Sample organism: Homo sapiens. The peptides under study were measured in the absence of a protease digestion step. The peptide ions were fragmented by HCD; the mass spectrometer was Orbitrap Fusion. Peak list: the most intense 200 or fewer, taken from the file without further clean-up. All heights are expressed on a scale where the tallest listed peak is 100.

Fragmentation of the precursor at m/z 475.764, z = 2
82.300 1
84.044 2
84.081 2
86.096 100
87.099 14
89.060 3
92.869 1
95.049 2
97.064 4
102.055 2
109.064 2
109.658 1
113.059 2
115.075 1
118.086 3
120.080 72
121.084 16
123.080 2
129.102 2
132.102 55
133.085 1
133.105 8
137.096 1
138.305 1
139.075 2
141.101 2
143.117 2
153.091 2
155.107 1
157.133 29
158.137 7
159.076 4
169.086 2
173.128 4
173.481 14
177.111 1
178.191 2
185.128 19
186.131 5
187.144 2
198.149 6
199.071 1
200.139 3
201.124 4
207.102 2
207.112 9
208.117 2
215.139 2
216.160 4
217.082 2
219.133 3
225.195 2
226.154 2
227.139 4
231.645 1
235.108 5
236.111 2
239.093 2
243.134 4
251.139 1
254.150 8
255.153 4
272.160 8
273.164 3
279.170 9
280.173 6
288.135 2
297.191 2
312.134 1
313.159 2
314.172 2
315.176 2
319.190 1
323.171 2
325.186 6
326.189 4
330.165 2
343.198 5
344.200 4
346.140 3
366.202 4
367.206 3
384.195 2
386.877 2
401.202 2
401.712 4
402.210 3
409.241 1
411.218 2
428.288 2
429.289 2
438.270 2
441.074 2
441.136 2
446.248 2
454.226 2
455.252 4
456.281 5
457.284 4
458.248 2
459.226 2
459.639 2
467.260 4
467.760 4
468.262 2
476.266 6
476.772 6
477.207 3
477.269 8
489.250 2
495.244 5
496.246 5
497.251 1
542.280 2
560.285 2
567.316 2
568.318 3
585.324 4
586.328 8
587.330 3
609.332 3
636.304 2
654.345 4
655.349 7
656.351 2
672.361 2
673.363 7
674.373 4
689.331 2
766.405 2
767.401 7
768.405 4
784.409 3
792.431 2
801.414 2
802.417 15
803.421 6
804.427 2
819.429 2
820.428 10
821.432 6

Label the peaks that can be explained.
132.102 y1 +L
279.170 y2 +F
366.202 y3 +S
495.244 y4 +E
185.128 b2 +AL
272.160 b3 +S
343.198 b4 +A
456.281 b5 +L
585.324 b6 +E
672.361 b7 +S
819.429 b8 +F
254.150 b3-H2O
325.186 b4-H2O
438.270 b5-H2O
567.316 b6-H2O
654.345 b7-H2O
801.414 b8-H2O
157.133 a2
428.288 a5
159.076 internal SA
173.128 internal LS-CO
199.071 internal ES-H2O
201.124 internal LS
207.112 internal SF-CO
215.139 internal LE-CO
217.082 internal ES
235.108 internal SF
243.134 internal LE
314.172 internal ALE
330.165 internal LES
401.202 internal SALE
84.044 imm E-H2O
86.096 imm L/I
102.055 imm E
120.080 imm F
87.099 imm L/I isotope
121.084 imm F isotope
133.105 y1 isotope
158.137 a2 isotope
186.131 b2 isotope
208.117 internal SF-CO isotope
236.111 internal SF isotope
273.164 b3 isotope

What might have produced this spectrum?
ALSALESFL [firm, 99%]

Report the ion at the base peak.
m/z 86.096 is identified as imm L/I, representing the immonium ion of leucine or isoleucine.

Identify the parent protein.
DNA-dependent protein kinase catalytic subunit (PRKDC, P78527), residues 312 to 320.

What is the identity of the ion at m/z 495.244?
The annotation at m/z 495.244 is y4, which stands for the last 4 residues (ESFL), charge 1+.

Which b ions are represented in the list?
b2, b3, b4, b5, b6, b7 and b8.